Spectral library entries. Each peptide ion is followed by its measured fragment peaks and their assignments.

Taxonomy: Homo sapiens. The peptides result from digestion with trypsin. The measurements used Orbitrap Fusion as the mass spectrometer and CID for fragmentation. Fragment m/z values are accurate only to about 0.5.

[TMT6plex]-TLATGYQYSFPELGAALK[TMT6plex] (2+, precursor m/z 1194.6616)
376.24 21 y1
515.23 21 b3
688.34 22 y5
801.42 18 y6
836.46 18 b6
964.49 28 b7
965.46 23
1027.58 100 y8
1028.58 85
1127.52 40 b8
1128.53 33 b8 M+1
1163.11 27
1173.13 26
1174.68 29 y9
1175.67 24 y9 M+1
1178.74 24
1186.26 17
1214.48 34 b9
1215.54 27 b9 M+1
1261.75 33 y10
1262.63 38
1267.00 18
1280.87 16
1298.86 16
1334.62 16
1341.47 17
1343.56 45 b10-H2O
1344.63 78 b10-NH3
1361.60 31 b10
1362.61 65
1384.86 18
1424.77 35 y11
1425.72 40
1436.56 15
1553.83 28
1701.75 25
1773.88 32
1874.86 30
1900.88 19
1945.87 19
P(correct): 99%

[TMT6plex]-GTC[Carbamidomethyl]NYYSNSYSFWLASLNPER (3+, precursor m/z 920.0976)
401.12 18 y3
515.17 48 y4
516.16 19 y4 M+1
628.30 11 y5
629.44 5 y5 M+1
639.05 6
711.58 8
715.35 22 y6
716.31 13 y6 M+1
786.32 14 y7
787.37 10
825.35 6 b5
828.62 10
899.38 13 y8
900.50 8 y8 M+1
930.70 26 b13++
931.40 8
987.17 37 b14++
988.10 30
989.30 7
1013.70 7
1014.53 8
1022.74 51 b15++
1023.42 40
1057.26 18
1058.01 15
1066.17 12 b16++
1066.88 10
1085.51 6 y9
1086.47 6
1114.08 100
1114.97 9
1122.72 6 b17++
1123.45 9
1170.98 5
1180.09 17
1189.30 5 b8
1439.52 7 b10
1440.55 6 b10 M+1
1674.65 7
P(correct): 99%

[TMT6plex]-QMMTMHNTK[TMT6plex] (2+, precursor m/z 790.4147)
358.26 16 b1
477.26 17 y2
503.17 19
591.24 30 y3
616.25 59
618.18 17
634.23 44
699.42 31
712.61 14
721.18 23 b4
725.21 22
728.38 39 y4
730.39 79
736.29 22
752.49 87
754.46 37
757.94 36
761.47 14
763.37 15
764.82 18
772.44 26
773.39 100
777.56 16
781.22 38 p-H2O++
781.87 26
834.12 15
840.58 15
852.19 19 b5
873.89 20
960.47 29 y6
961.37 20 y6 M+1
989.31 23 b6
1019.51 40
1020.45 16
1091.41 33 y7
1103.36 14 b7
1222.59 39 y8
1422.59 16
1424.67 41
1425.68 15
P(correct): 99%

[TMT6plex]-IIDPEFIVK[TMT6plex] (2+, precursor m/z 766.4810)
343.20 8 b1
376.24 13 y1
416.16 7
456.37 9 b2
475.26 5 y2
570.62 6
571.34 99 b3
588.42 6 y3
643.81 7
700.33 10
731.91 6
735.45 11 y4
743.23 4
748.54 8
753.29 5
754.45 6
757.20 7
757.83 4
797.36 7 b5
811.79 5
812.40 5
817.66 5
818.71 5
833.12 6
834.91 5
864.39 4 y5
873.67 5
876.28 5
886.59 4
904.47 4
944.32 6
961.52 100 y6
962.51 13 y6 M+1
1057.52 4 b7
1076.65 10 y7
1116.53 7
1156.59 5 b8
1189.65 11 y8
1375.81 4
1376.76 6
P(correct): 99%

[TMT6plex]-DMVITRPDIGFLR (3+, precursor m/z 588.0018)
230.06 9
288.17 6 y2
376.16 9
459.14 8
473.29 21 b6++ or y12+++
489.26 5
566.04 6
566.83 16
570.15 4
571.22 5
572.87 13
575.17 8 b3
576.13 5
579.27 100 b8++
581.59 5
582.24 18 p-H2O+++
601.30 6
605.32 44 y5
606.37 9 y5 M+1
644.34 6
664.49 7 b10++
688.26 8 b4
694.43 10
709.42 18 y12++
723.84 6
737.94 27 b11++
757.42 5
758.36 6
780.30 5
794.44 14 b12++
803.15 10
804.09 14
817.34 16 y7
818.42 6 y7 M+1
846.34 9
887.44 6
1000.49 8
1017.59 5
1018.63 5
1019.49 5
P(correct): 99%